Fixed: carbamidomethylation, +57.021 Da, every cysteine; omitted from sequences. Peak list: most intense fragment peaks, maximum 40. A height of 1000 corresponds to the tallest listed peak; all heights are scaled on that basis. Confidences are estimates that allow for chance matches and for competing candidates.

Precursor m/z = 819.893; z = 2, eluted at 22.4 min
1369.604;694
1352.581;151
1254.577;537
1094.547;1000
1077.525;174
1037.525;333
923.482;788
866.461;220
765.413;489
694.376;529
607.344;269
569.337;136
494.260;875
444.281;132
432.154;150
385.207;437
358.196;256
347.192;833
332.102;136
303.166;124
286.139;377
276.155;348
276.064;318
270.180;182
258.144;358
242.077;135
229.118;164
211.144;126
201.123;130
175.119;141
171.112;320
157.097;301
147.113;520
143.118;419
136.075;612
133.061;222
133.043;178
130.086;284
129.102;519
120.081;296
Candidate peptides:
1. VGIDCGNGTASLFAEK (confident, 99%)
Modified residues: only the fixed ones | Matched intensity: 86% | Cleavages seen: 14 of 15 | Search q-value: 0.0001 | Protein's organism: Tepidanaerobacter acetatoxydans | Residues whose order the peaks leave open: V1-G2
Peaks accounted for:
120.081  F immonium
129.102  a_2
130.086  y_1-NH3
133.043  C(cam) immonium
143.118  int GI-CO
147.113  y_1
157.097  b_2
171.112  int GI
201.123  int SL
229.118  int ID
258.144  y_2-H2O
270.180  b_3
276.064  int DC
276.155  y_2
286.139  int GID
332.102  int CGN
347.192  y_3
385.207  b_4
494.260  y_4
607.344  y_5
694.376  y_6
765.413  y_7
866.461  y_8
923.482  y_9
1037.525  y_10
1077.525  y_11-NH3
1094.547  y_11
1254.577  y_12
1352.581  y_13-NH3
1369.604  y_13

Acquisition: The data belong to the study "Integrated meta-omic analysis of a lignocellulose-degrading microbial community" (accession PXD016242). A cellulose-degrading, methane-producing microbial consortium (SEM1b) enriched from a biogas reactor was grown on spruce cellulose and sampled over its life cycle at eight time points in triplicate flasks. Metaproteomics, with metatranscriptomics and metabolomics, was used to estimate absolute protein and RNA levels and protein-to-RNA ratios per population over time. Sample conditions: organism: SEM1b microbial consortium (Ruminiclostridium thermocellum, Coprothermobacter proteolyticus, Methanothermobacter thermautotrophicus and others); material: cells from culture; medium: spruce cellulose medium; time: 18 h. Cleavage enzyme: trypsin. Instrument and fragmentation method: Q Exactive, HCD.